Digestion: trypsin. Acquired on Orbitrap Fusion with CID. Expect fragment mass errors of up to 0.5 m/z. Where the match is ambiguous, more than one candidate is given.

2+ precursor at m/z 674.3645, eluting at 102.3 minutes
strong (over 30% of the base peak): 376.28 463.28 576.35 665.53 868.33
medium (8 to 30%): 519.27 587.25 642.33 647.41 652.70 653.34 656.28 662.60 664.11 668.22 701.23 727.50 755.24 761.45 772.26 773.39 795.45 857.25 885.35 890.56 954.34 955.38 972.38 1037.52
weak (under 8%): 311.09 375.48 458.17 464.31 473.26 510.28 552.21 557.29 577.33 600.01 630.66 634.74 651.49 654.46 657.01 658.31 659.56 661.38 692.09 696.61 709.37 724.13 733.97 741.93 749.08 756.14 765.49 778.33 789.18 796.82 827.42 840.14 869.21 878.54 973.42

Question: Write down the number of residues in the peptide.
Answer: 9 residues long.

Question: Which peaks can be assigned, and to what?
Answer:
m/z 463.28: y(2)
m/z 376.28: y(1)
m/z 576.35: y(3)
m/z 665.53: prec-H2O++
m/z 868.33: b(7)-NH3
m/z 885.35: b(7)
m/z 772.26: b(6)
m/z 647.41: y(4)
m/z 755.24: b(6)-NH3
m/z 519.27: y(7)++
m/z 1037.52: y(7)
m/z 761.45: y(5)
m/z 972.38: b(8)
m/z 701.23: b(5)
m/z 587.25: b(4)
m/z 955.38: b(8)-NH3
m/z 890.56: y(6)
m/z 773.39: b(6) iso1
m/z 954.34: b(8)-H2O
m/z 869.21: b(7)-NH3 iso1
m/z 458.17: b(3)
m/z 577.33: y(3) iso1
m/z 973.42: b(8) iso1
m/z 464.31: y(2) iso1
m/z 756.14: b(6)-NH3 iso1
m/z 311.09: b(2)

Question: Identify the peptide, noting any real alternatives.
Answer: FYFENALSK[+229.1629]
P(correct): 99%

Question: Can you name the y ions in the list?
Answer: y1, y2, y3, y4, y5, y6 and y7.

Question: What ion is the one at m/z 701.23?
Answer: The ion at m/z 701.23 is b(5), corresponding to the first 5 residues (FYFEN), charge 1+.

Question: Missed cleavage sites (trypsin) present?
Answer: Zero.

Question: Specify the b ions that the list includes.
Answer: b2, b3, b4, b5, b6, b7 and b8.